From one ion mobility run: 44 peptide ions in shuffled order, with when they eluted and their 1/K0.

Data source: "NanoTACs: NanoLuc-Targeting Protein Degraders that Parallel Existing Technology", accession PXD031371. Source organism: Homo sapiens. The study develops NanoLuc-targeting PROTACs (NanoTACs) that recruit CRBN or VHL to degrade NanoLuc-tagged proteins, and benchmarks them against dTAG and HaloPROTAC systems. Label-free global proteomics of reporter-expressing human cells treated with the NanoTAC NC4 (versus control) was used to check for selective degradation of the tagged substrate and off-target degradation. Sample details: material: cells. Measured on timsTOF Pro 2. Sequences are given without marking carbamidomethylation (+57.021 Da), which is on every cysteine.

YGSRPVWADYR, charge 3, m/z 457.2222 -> 1/K0 0.771, RT 54.7 min
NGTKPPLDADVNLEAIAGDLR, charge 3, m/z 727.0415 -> 1/K0 0.908, RT 95.5 min
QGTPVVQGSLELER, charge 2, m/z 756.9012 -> 1/K0 0.976, RT 65.8 min
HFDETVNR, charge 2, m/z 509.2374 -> 1/K0 0.813, RT 14.1 min
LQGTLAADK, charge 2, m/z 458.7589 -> 1/K0 0.778, RT 32.4 min
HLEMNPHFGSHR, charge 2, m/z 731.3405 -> 1/K0 0.979, RT 35.4 min
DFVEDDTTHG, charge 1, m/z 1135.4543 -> 1/K0 1.493, RT 45.1 min
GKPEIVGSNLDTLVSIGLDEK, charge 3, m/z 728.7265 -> 1/K0 0.908, RT 97.0 min
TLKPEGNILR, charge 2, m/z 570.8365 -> 1/K0 0.888, RT 43.9 min
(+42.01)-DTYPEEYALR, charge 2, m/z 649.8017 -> 1/K0 0.955, RT 46.7 min
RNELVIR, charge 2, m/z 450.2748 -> 1/K0 0.782, RT 33.4 min
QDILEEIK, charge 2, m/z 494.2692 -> 1/K0 0.841, RT 68.7 min
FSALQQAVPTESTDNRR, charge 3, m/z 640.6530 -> 1/K0 0.851, RT 55.1 min
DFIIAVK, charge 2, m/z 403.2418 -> 1/K0 0.743, RT 88.0 min
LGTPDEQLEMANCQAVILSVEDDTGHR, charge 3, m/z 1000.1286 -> 1/K0 1.124, RT 95.3 min
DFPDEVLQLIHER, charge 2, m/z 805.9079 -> 1/K0 1.082, RT 104.0 min
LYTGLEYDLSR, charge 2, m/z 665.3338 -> 1/K0 0.917, RT 77.3 min
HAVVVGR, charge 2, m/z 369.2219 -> 1/K0 0.755, RT 11.4 min
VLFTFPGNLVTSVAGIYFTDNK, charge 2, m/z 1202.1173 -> 1/K0 1.294, RT 116.7 min
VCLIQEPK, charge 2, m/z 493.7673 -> 1/K0 0.821, RT 47.0 min
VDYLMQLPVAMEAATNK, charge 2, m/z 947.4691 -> 1/K0 1.137, RT 102.0 min
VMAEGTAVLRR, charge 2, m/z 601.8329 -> 1/K0 0.941, RT 42.3 min
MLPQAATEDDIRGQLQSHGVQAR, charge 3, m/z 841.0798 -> 1/K0 1.073, RT 70.6 min
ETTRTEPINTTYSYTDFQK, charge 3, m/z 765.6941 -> 1/K0 0.903, RT 66.4 min
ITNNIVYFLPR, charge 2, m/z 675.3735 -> 1/K0 0.941, RT 92.6 min
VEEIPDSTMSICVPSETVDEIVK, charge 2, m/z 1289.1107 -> 1/K0 1.303, RT 100.2 min
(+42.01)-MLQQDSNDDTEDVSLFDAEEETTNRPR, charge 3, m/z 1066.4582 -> 1/K0 1.170, RT 95.3 min
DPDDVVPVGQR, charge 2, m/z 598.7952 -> 1/K0 0.859, RT 52.9 min
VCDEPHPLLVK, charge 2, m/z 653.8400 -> 1/K0 0.949, RT 47.5 min
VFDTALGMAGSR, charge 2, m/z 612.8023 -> 1/K0 0.907, RT 68.1 min
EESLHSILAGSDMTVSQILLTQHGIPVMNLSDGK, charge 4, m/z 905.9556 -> 1/K0 1.033, RT 109.1 min
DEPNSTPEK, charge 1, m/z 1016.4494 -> 1/K0 1.372, RT 11.7 min
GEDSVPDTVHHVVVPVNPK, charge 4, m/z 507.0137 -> 1/K0 0.859, RT 59.7 min
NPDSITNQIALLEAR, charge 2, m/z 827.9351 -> 1/K0 1.037, RT 91.2 min
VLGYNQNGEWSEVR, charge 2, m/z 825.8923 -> 1/K0 1.021, RT 70.4 min
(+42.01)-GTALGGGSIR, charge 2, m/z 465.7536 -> 1/K0 0.790, RT 45.4 min
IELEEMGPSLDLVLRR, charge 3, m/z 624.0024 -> 1/K0 0.890, RT 97.8 min
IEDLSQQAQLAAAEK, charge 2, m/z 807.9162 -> 1/K0 1.032, RT 64.8 min
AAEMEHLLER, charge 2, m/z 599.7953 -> 1/K0 0.912, RT 52.1 min
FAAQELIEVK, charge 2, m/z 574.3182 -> 1/K0 0.900, RT 76.4 min
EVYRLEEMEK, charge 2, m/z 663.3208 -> 1/K0 0.952, RT 50.4 min
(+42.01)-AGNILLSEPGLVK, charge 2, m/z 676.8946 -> 1/K0 0.961, RT 86.5 min
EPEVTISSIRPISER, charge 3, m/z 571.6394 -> 1/K0 0.869, RT 68.5 min
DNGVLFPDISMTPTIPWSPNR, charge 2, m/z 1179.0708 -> 1/K0 1.218, RT 110.9 min